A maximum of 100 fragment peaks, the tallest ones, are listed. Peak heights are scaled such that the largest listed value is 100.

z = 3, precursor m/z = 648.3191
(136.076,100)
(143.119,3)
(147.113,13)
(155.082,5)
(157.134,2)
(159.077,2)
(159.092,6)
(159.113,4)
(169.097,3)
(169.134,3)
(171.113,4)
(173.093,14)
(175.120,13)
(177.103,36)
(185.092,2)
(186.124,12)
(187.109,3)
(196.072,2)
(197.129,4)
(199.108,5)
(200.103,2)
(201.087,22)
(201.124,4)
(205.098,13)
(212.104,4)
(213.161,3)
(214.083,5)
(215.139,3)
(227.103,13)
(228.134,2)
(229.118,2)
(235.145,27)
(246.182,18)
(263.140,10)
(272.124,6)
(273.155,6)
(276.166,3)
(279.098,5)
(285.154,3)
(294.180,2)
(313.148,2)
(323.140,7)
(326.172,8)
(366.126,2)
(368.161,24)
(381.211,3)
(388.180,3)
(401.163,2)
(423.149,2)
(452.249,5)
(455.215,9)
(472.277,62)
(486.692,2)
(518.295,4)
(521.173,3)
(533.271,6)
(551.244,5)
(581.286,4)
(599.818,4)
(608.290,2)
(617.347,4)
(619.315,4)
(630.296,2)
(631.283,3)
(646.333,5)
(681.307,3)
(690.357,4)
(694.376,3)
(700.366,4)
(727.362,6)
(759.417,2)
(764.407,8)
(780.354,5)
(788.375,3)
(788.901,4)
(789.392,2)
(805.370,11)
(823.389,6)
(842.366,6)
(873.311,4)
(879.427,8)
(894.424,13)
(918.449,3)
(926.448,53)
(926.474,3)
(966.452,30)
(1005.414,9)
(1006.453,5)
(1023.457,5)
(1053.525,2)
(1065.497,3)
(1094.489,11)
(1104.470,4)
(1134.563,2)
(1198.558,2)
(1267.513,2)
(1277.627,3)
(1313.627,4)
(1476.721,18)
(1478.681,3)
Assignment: GFYVYDSGKPELDPEVK
Posterior probability: 99%
Elemental formula: C90H131N19O29
Theoretical neutral mass: 1941.9360 Da
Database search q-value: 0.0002
Measured neutral mass: 1941.935 Da
Interpreted peaks: 147.113 (y1) | 246.182 (y2) | 472.277 (y4) | 926.474 (y8) | 599.818 (y11++) | 1476.721 (y13) | 205.098 (b2) | 368.161 (b3) | 630.296 (b5) | 285.154 (y5-H2O++) | 177.103 (a2) | 273.155 (internal SGK) | 326.172 (internal LDP) | 423.149 (internal YDSG) | 455.215 (internal PELD) | 681.307 (internal PELDPE) | 136.076 (imm(Y))

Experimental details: The sample originates from Streptomyces rimosus subsp. rimosus. Experimental condition: material: cells. Cleaved with trypsin. Mass spectrometer: Q Exactive HF. Processing: isotope clusters collapsed and converted to charge 1; other peaks left as measured.